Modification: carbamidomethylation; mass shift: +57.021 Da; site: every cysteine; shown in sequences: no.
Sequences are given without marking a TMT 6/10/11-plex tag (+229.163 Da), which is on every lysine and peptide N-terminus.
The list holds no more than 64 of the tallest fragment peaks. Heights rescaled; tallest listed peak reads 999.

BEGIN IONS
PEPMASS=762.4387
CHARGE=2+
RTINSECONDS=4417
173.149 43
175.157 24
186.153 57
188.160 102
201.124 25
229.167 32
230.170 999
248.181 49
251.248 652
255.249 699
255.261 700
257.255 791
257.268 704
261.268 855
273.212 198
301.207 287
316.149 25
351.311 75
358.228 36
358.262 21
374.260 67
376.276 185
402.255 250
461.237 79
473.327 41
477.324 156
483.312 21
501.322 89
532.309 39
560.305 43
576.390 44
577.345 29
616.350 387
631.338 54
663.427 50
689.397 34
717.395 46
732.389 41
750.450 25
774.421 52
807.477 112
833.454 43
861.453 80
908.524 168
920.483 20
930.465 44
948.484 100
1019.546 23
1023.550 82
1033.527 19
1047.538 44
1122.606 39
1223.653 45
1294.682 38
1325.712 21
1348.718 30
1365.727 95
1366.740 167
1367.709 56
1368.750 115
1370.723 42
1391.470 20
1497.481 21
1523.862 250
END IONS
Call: ATVDTGSSVTK
Confidence: 0.99
Mods: only the fixed ones; Elemental formula: C59[13C]8H116N14[15N]2O23; Matched intensity: 41%; Backbone bonds with an ion: 10 of 10; From protein: Centrosomal protein CEP41 (MGAL_10B063137, A0A8B6BVY8); Residues: 45-55; Species: Mytilus galloprovincialis; Neutral mass: 1522.863 Da; Residues whose order the peaks leave open: none
Annotation:
230.170: whole tag
273.212: a1
301.207: b1
316.149: internal-TVD
358.262: y1-H2O
374.260: a2
376.276: y1
402.255: b2
473.327: a3
477.324: y2
483.312: b3-H2O
501.322: b3
576.390: y3
616.350: b4
663.427: y4
717.395: b5
750.450: y5
774.421: b6
807.477: y6
833.454: a7
861.453: b7
908.524: y7
920.483: a8
930.465: b8-H2O
948.484: b8
1023.550: y8
1047.538: b9
1122.606: y9
1223.653: y10
1523.862: prec

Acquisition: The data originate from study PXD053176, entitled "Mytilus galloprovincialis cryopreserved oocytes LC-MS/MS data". The specimen is from Mytilus galloprovincialis. Protease used: trypsin. Spectra from LTQ Orbitrap Elite.